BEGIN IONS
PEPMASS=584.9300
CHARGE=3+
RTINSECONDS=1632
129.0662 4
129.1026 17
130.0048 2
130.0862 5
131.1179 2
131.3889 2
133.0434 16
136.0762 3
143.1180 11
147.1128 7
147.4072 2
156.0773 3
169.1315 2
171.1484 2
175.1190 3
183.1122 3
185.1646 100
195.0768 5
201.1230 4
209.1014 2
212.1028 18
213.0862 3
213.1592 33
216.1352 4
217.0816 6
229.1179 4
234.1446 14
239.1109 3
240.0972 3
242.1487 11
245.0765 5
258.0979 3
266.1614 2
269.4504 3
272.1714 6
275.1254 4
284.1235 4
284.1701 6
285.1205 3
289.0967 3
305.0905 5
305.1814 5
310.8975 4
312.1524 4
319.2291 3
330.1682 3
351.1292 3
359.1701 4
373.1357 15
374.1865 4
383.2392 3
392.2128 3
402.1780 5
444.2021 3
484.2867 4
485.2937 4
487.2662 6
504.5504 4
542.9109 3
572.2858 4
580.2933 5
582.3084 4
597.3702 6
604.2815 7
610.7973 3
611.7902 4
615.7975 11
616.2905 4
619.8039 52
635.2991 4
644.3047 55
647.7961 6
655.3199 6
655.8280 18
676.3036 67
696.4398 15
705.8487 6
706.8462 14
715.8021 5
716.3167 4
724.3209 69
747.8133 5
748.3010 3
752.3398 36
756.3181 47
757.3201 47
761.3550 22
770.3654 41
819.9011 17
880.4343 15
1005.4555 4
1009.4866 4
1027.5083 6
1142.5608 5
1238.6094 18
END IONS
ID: AGIC(cam)GSC(cam)AM(ox)MVNGRPR [60%]; alternatively AGIC(cam)GSC(cam)AMM(ox)VNGRPR [40%]
Positional isomers that this scan does not fully resolve.
Protein match: Fumarate reductase iron-sulfur subunit (frdB, O06914)
Residues: 62-77
Measured neutral mass: 1751.768 Da
Assigned peaks, assuming the first:
- b2, 129.07
- immonium C(cam), 133.04
- y1, 175.12
- b3, 242.15
- y2, 272.17
- a4, 374.19
- b4, 402.18
- y4, 485.29
- y13+++, 504.55
- y5-NH3, 582.31
- y10++, 604.28
- y11-CH4SO++, 615.80
- y12-CH4SO++, 644.30
- y11++, 647.80
- y12++, 676.30
- y13-CH4SO++, 724.32
- y13-NH3++, 747.81
- y13++, 756.32
Likely interfering peptide: IVETAPNFKGDTSSASK [z=3] - y1 147.11, b2 213.16, y2 234.14, y3 305.18, y4 392.21, y6 580.29, y8 752.34, y9 880.43, y10 1027.51

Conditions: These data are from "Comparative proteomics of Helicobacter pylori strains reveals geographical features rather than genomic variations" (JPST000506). The protein sample was treated with trypsin for digestion.